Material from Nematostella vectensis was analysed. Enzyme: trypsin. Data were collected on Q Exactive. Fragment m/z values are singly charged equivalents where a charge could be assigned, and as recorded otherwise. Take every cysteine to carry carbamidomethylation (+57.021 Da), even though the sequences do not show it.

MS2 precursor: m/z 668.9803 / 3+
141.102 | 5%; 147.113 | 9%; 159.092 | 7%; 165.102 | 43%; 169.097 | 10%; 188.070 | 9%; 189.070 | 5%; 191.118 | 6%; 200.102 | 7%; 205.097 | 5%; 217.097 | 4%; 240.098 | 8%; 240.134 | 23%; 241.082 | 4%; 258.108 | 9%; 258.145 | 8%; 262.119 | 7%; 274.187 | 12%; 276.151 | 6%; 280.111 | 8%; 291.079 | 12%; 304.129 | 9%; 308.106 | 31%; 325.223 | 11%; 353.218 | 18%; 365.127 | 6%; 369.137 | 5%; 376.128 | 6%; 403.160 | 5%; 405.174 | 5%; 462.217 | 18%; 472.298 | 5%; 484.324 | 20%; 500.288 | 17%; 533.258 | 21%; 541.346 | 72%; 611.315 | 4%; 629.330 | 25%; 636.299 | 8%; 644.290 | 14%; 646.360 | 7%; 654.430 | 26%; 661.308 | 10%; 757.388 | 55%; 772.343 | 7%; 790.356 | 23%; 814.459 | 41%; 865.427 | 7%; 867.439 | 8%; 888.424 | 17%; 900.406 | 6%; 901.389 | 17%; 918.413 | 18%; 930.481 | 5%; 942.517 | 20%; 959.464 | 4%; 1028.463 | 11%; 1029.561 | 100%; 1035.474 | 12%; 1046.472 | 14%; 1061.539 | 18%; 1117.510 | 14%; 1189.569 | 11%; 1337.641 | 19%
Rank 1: PAAIFEQMAQQEQAGEEK (prob. 99%)
Elemental formula: C85H133N23O31S | Error: -3.4 ppm | Explained intensity: 42% | Bond coverage: 15 of 17 | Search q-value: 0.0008 | From protein: Tropomyosin (NEMVEDRAFT_v1g210012, A7SC63) | Location: 256-273 | Taxon: Nematostella vectensis | Measured neutral mass: 2003.919 Da | Stretches of unproven order: P1-A2, G15-E16
Identified fragments:
141.102 a2
147.113 y1
169.097 b2
240.098 internal-AGE-H2O
240.134 b3
258.108 internal-AGE
258.145 y2-H2O
276.151 y2
325.223 a4
353.218 b4
405.174 internal-FEQ
462.217 y4
500.288 b5
533.258 y5
611.315 b6-H2O
629.330 b6
644.290 y6-NH3
661.308 y6
757.388 b7
772.343 y7-H2O
790.356 y7
888.424 b8
900.406 y8-H2O
901.389 y8-NH3
918.413 y8
959.464 b9
1028.463 y9-H2O
1046.472 y9
1117.510 y10